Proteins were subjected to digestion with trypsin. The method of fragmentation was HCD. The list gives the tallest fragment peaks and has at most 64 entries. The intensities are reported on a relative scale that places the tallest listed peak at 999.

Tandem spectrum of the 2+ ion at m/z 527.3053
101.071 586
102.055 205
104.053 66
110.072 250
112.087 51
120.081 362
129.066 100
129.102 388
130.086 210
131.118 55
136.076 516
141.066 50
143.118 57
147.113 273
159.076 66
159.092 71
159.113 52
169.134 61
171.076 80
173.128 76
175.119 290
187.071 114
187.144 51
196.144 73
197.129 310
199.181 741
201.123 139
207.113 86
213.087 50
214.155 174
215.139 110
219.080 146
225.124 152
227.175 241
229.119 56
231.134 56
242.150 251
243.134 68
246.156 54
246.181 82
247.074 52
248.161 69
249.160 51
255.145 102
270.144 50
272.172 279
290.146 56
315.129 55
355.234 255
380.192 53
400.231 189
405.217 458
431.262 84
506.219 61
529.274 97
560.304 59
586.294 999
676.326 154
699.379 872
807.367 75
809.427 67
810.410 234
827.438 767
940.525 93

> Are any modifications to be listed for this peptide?
Yes, as follows: deamidation on Q6.

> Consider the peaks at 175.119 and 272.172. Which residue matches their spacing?
The peaks are 97.053 apart, matching proline (P) with residue mass 97.053.

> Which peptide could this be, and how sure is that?
LLQLGQ(+0.98)QPR
Assignment confidence: 95%

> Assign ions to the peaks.
101.071  immonium Q
112.087  immonium R-NH3
159.076  internal GQ(+0.98)-CO
175.119  y1
187.071  internal GQ(+0.98)
199.181  a2
214.155  internal LQ-CO
227.175  b2
242.150  internal LQ
255.145  y2-NH3
272.172  y2
315.129  internal GQ(+0.98)Q
355.234  b3
400.231  y3
529.274  y4
586.294  y5
699.379  y6
810.410  y7-NH3
827.438  y7
940.525  y8